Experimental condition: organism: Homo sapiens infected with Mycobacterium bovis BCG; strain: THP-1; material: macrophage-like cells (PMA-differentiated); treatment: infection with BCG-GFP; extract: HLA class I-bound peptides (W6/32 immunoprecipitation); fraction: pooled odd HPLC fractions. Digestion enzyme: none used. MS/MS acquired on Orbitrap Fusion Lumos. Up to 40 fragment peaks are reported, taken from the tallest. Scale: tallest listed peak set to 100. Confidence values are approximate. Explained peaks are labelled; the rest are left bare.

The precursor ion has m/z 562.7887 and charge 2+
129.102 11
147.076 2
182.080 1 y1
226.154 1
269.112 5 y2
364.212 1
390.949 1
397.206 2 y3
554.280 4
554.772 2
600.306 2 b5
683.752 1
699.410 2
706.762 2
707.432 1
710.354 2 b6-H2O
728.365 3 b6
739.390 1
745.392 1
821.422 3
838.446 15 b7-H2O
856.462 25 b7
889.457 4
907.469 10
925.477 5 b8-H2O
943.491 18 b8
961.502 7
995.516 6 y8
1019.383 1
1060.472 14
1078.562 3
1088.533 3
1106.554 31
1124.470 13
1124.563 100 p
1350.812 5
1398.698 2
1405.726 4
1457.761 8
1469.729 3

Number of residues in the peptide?
Residues: 9.

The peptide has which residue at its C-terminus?
Tyrosine [Y].

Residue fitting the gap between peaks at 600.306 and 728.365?
The peaks are 128.059 apart, matching glutamine (Q) with residue mass 128.059.

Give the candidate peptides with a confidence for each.
EGKREQKSY (0.99)

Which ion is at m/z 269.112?
m/z 269.112 is identified as y2, representing the last 2 residues (SY), charge 1+.

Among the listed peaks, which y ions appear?
y1, y2, y3 and y8.

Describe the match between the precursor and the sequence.
The m/z should be 562.7884 in theory, so the error is +0.6 ppm.